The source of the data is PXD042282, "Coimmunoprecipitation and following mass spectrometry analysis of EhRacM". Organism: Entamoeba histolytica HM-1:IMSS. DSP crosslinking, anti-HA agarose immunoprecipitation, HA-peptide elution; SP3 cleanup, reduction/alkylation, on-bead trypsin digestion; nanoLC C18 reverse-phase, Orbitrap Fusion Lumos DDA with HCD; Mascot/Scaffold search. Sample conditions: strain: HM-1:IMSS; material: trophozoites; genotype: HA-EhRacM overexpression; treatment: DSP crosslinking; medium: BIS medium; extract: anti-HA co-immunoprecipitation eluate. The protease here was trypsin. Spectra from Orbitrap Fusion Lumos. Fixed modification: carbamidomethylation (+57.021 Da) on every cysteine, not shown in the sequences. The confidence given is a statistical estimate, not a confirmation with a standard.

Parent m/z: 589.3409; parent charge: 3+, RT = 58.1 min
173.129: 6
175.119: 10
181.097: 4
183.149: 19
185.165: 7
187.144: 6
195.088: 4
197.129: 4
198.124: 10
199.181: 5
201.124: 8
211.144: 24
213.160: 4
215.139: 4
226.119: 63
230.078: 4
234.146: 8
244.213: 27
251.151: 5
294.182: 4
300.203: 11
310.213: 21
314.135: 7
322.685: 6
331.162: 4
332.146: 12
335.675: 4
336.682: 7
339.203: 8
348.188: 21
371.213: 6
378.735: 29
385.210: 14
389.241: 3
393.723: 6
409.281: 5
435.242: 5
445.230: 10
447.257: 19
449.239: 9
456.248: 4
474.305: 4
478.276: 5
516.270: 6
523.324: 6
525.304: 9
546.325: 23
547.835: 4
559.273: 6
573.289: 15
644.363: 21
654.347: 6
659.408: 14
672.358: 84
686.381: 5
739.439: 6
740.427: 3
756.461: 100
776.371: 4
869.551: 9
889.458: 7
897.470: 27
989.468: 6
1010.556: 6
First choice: GHHIAGVPQIPLVVNSK 99%
Modifications: none | Molecular formula: C80H132N24O21 | Precursor mass error: +0.6 ppm | Matched intensity: 79% | Neutral mass: 1765.001 Da | Residues whose order the peaks leave open: G1-H2, S16-K17
Fragment annotation: 183.149 (IP-CO internal), 185.165 (LV-CO internal), 195.088 (b2), 197.129 (VP internal), 198.124 (PQ-CO internal), 211.144 (IP internal), 213.160 (LV internal), 226.119 (PQ internal), 234.146 (y2), 251.151 (HI internal), 310.213 (PLV internal), 314.135 (b3-H2O), 331.162 (y3-NH3), 332.146 (b3), 336.682 (b7(2+)), 339.203 (PQI internal), 348.188 (y3), 378.735 (y7(2+)), 385.210 (b8(2+)), 409.281 (PLVV internal), 445.230 (b4), 447.257 (y4), 449.239 (b9(2+)), 516.270 (b5), 523.324 (PLVVN internal), 546.325 (y5), 547.835 (y10(2+)), 573.289 (b6), 644.363 (a7), 654.347 (b7-H2O), 659.408 (y6), 672.358 (b7), 739.439 (y7-NH3), 756.461 (y7), 869.551 (y8), 897.470 (b9), 1010.556 (b10)